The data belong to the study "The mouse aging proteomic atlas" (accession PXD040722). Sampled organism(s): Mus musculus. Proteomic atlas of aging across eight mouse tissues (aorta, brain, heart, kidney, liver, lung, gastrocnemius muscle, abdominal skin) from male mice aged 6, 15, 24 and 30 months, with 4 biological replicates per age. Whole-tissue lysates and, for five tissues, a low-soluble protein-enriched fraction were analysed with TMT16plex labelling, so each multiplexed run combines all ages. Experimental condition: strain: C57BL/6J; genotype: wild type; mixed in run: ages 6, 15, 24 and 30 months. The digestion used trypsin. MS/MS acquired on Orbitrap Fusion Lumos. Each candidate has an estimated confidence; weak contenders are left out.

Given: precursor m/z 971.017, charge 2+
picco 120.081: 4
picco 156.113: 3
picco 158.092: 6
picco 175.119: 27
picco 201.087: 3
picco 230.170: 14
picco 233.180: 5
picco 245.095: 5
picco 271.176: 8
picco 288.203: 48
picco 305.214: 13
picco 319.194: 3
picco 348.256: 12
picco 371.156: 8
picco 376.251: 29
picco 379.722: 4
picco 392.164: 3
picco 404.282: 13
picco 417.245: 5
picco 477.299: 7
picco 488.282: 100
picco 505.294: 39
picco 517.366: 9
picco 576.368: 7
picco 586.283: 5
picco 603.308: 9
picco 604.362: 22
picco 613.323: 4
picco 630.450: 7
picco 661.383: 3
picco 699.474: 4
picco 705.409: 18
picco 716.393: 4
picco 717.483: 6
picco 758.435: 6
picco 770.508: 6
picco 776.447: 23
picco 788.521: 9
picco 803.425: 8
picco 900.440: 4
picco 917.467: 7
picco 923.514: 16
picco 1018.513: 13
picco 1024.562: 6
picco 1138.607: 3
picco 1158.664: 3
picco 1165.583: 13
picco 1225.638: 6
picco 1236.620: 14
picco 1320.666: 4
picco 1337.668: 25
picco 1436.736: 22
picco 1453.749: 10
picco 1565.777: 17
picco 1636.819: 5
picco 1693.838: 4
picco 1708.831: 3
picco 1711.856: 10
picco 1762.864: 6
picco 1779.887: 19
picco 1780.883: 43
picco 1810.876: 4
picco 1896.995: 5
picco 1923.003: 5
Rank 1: [TMTpro]-AEVTAFTNSIDAELR
Reliability: firm, 99%
Close rivals: none close
Chemical formula: C78[13C]7H138N20[15N]2O29
Share of listed intensity explained: 72%
Backbone bonds with an ion: 14 of 14
Protein match: Periplakin (Ppl, Q9R269)
Position in protein: 1365-1379
Residues whose order the peaks leave open: none
Fragment ions: 488.282 is y4, 288.203 is y2, 505.294 is b2, 376.251 is b1, 175.119 is y1, 1337.668 is y12, 776.447 is b5, 604.362 is b3, 1436.736 is y13, 705.409 is b4, 1565.777 is y14, 923.514 is b6, 1236.620 is y11, 1165.583 is y10, 1018.513 is y9, 305.214 is whole tag, 348.256 is a1, 1453.749 is b11, 603.308 is y5, 271.176 is y2-NH3, 803.425 is y7, 477.299 is a2, 576.368 is a3, 917.467 is y8, 1024.562 is b7, 158.092 is y1-NH3, 1225.638 is b9, 758.435 is b5-H2O, 586.283 is y5-NH3, 417.245 is y3, 900.440 is y8-NH3, 120.081 is Imm-F, 716.393 is y6, 201.087 is int. AE, 1138.607 is b8